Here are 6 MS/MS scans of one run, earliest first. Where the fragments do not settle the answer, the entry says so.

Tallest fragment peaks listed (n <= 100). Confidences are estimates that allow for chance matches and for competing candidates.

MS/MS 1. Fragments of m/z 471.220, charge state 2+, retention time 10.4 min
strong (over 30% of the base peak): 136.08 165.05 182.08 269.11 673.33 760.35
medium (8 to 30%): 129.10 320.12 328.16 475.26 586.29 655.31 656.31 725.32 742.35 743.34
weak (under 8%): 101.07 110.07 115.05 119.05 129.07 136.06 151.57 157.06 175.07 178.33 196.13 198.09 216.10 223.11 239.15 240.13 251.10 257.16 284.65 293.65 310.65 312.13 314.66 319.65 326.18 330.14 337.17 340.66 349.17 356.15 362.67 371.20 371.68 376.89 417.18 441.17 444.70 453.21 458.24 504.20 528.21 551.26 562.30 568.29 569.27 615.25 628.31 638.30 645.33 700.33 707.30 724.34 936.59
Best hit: KQGGSQSSY, probability 0.99
Matched intensity: 69%
Protein's organism: Homo sapiens
Residues the ladder does not order: K1-Q2
Peaks accounted for: 182.08 y1+, 269.11 y2+, 356.15 y3+, 257.16 b2+, 371.20 b4+, 458.24 b5+, 586.29 b6+, 293.65 b6++, 673.33 b7+, 337.17 b7++, 760.35 b8+, 251.10 y2-H2O+, 239.15 b2-H2O+, 240.13 b2-NH3+, 568.29 b6-H2O+, 569.27 b6-NH3+, 284.65 b6-H2O++, 655.31 b7-H2O+, 656.31 b7-NH3+, 328.16 b7-H2O++, 742.35 b8-H2O+, 743.34 b8-NH3+, 371.68 b8-H2O++, 645.33 a7+, 115.05 int(GG), 157.06 int(SS-H2O), 175.07 int(SS), 198.09 int(SQ-H2O), 216.10 int(SQ), 330.14 int(QGGS), 101.07 imm. Q, 136.08 imm. Y

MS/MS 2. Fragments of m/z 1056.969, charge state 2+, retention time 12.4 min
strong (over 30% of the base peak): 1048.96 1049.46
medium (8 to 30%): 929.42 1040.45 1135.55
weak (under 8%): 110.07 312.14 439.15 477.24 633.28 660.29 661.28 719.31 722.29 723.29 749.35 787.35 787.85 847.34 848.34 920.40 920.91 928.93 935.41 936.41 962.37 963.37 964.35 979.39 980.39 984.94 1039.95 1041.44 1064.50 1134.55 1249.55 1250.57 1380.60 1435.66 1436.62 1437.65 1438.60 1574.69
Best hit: QEPWHGEN(deam)AKGESGQSTNR, probability 0.40 or QEPWHGENAKGESGQ(deam)STNR, probability 0.15 or QEPWHGENAKGESGQSTN(deam)R, probability 0.10
Peaks accounted for under the best match: 477.24 y4+, 749.35 y7+, 935.41 y9+, 1134.55 y11+, 1435.66 y14+, 979.39 b8+, 660.29 b5-H2O+, 661.28 b5-NH3+, 847.34 b7-NH3+, 962.37 b8-NH3+, 110.07 imm. H

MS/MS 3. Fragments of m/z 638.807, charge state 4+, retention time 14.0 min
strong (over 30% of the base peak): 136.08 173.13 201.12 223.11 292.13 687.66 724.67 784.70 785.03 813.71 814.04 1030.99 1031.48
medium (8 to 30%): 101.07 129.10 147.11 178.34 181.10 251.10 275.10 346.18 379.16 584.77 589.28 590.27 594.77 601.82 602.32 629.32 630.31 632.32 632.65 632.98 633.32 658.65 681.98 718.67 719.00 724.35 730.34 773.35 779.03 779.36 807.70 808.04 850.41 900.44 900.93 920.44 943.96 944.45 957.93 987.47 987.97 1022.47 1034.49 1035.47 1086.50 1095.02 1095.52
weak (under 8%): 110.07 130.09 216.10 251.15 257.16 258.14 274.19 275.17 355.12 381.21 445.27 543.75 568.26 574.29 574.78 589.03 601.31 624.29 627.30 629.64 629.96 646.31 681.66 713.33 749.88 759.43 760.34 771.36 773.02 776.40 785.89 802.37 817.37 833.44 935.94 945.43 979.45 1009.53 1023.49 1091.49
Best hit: ISYQSSSTEERHLN(deam)C(cam)GEKGIQK, probability 0.98
Matched intensity: 58%
Protein's organism: Homo sapiens
Residues the ladder does not order: T8-H12, G16-K18, G19-I20
Peaks accounted for: 147.11 y1+, 275.17 y2+, 445.27 y4+, 759.43 y7+, 1034.49 y9+, 574.29 y10++, 900.44 y15++, 943.96 y16++, 629.64 y16+++, 987.47 y17++, 658.65 y17+++, 1030.99 y18++, 687.66 y18+++, 1095.02 y19++, 730.34 y19+++, 784.70 y20+++, 813.71 y21+++, 201.12 b2+, 817.37 b14++, 129.10 y1-H2O+, 130.09 y1-NH3+, 257.16 y2-H2O+, 258.14 y2-NH3+, 1022.47 y18-NH3++, 1086.50 y19-NH3++, 346.18 b3-H2O+, 173.13 a2+, 379.16 int(SYQ), 101.07 imm. Q, 110.07 imm. H, 136.08 imm. Y, 785.03 y20+++ iso1, 814.04 y21+++ iso1, 900.93 y15++ iso1, 944.45 y16++ iso1, 987.97 y17++ iso1, 1031.48 y18++ iso1, 1095.52 y19++ iso1

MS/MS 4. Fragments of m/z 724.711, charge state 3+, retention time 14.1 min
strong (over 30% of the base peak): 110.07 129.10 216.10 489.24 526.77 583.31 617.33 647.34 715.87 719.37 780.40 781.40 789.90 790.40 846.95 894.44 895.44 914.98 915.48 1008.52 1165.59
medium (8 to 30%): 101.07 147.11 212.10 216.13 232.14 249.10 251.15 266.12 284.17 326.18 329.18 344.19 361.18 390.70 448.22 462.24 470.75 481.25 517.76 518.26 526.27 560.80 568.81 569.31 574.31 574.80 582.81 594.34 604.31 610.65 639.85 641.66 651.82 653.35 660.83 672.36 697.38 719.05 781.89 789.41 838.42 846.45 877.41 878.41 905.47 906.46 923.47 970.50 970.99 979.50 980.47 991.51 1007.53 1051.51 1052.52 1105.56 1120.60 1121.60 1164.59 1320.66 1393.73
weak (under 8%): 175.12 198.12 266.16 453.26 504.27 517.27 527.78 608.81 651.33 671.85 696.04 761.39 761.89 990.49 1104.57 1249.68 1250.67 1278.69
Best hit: SKQHLGGSQQ(deam)LLNYKQEGR, probability 0.90 or SKQHLGGSQQLLN(deam)YKQEGR, probability 0.05
Matched intensity: 47%
Protein's organism: Homo sapiens
Residues the ladder does not order: S1-K2, G7-Q9
Peaks accounted for under the best match: 175.12 y1+, 232.14 y2+, 361.18 y3+, 489.24 y4+, 617.33 y5+, 780.40 y6+, 390.70 y6++, 894.44 y7+, 1007.53 y8+, 504.27 y8++, 1120.60 y9+, 560.80 y9++, 761.39 y13++, 789.90 y14++, 846.45 y15++, 914.98 y16++, 216.13 b2+, 344.19 b3+, 481.25 b4+, 594.34 b5+, 326.18 b6++, 923.47 b9+, 462.24 b9++, 1052.52 b10+, 526.77 b10++, 1165.59 b11+, 583.31 b11++, 1278.69 b12+, 639.85 b12++, 906.46 b16++, 970.99 b17++, 877.41 y7-NH3+, 990.49 y8-NH3+, 781.40 y14-NH3++, 970.50 y17-NH3++, 198.12 b2-H2O+, 905.47 b9-H2O+, 517.76 b10-H2O++, 574.31 b11-H2O++, 574.80 b11-NH3++, 719.05 parent-NH3+++, 216.10 int(SQ), 251.15 int(HL), 266.12 int(QH), 101.07 imm. Q, 110.07 imm. H, 518.26 b10-H2O++ iso1, 761.89 y13++ iso1

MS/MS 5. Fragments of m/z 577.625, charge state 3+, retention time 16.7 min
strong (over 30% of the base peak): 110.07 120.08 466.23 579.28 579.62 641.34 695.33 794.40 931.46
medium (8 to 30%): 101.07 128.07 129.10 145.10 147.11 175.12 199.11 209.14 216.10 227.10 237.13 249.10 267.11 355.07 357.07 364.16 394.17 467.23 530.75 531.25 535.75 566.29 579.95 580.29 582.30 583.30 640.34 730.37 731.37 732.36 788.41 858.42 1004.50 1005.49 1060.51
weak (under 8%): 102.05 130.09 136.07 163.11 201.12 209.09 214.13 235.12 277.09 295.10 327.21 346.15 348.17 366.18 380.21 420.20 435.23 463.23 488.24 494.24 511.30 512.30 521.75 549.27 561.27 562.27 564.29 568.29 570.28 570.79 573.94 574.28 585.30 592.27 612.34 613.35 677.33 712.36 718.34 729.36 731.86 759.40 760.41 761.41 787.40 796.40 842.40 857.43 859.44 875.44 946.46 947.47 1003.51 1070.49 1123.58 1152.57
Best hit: GRLPSEFSQFPH(ox)GQK, probability 0.60 or GRLPSEFSQFP(ox)HGQK, probability 0.10
Peaks accounted for under the best match: 147.11 y1+, 582.30 y5+, 729.36 y6+, 857.43 y7+, 214.13 b2+, 327.21 b3+, 511.30 b5+, 640.34 b6+, 787.40 b7+, 129.10 y1-H2O+, 130.09 y1-NH3+, 566.29 b10-H2O++, 612.34 a6+, 101.07 imm. Q, 102.05 imm. E, 110.07 imm. H, 120.08 imm. F

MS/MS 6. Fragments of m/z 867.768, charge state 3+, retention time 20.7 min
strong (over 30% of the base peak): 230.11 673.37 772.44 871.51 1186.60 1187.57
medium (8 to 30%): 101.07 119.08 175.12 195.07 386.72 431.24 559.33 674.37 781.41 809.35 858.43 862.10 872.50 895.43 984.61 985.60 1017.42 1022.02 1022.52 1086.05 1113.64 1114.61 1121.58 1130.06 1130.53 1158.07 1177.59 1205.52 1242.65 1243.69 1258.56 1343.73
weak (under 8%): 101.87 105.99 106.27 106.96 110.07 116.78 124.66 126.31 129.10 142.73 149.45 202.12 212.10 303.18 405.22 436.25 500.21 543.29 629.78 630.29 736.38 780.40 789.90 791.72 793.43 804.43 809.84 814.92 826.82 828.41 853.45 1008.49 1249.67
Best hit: no confident match

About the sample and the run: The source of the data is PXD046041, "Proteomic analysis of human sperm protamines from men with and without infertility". Species: Homo sapiens. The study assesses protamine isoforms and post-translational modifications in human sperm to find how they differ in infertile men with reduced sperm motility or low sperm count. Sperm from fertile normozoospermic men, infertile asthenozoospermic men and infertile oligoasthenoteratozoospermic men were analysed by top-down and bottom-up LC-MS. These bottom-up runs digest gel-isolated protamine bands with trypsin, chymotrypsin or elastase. Digestion was done with trypsin. Tandem mass spectra were obtained on Orbitrap Fusion Lumos.